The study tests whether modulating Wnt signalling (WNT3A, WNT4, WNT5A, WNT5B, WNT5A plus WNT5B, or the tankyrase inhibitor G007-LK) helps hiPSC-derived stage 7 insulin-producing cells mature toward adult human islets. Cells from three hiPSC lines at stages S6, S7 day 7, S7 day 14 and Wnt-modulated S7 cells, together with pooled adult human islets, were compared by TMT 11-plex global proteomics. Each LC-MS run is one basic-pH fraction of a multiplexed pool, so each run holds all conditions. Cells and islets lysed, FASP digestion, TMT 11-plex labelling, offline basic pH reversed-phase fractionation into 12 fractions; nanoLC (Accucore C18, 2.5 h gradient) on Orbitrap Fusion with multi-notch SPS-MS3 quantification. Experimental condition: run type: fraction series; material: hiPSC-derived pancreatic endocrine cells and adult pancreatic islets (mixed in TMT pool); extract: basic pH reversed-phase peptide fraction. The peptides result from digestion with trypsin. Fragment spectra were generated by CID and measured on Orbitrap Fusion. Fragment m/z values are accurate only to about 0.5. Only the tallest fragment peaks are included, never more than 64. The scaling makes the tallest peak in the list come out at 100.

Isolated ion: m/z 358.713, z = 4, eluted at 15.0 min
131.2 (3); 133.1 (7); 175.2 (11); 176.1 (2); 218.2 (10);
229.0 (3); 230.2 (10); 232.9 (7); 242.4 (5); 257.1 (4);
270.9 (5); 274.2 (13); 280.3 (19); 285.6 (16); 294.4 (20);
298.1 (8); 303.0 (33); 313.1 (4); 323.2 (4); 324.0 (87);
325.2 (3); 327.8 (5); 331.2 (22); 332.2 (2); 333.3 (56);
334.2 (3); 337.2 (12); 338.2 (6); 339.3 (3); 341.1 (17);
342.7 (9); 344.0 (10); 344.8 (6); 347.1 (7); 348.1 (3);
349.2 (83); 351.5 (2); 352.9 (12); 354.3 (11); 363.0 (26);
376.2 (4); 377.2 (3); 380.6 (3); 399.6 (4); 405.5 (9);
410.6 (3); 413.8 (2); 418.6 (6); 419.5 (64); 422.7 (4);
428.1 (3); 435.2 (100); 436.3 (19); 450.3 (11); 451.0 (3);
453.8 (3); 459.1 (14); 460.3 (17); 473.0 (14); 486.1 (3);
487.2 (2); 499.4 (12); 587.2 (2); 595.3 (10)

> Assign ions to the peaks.
175.2 [y1 +R]; 435.2 [y3 +PY]; 218.2 [y3^2]; 595.3 [y4 +C(cam)]; 298.1 [y4^2]; 294.4 [b1^2 +(tmt)-K(tmt)]; 363.0 [b2^2 +H]; 419.5 [b3^2 +I]; 499.4 [b4^2 +C(cam)]; 333.3 [b4^3]; 436.3 [y3 M+1]

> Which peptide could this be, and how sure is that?
(tmt)-K(tmt)HIC(cam)PYR
How sure: very strong

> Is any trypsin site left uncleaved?
Cleavage did not occur after K1; the total is 1.

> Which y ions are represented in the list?
y1, y3 and y4.

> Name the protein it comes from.
Carboxypeptidase M (CPM, P14384), residues 338 to 344.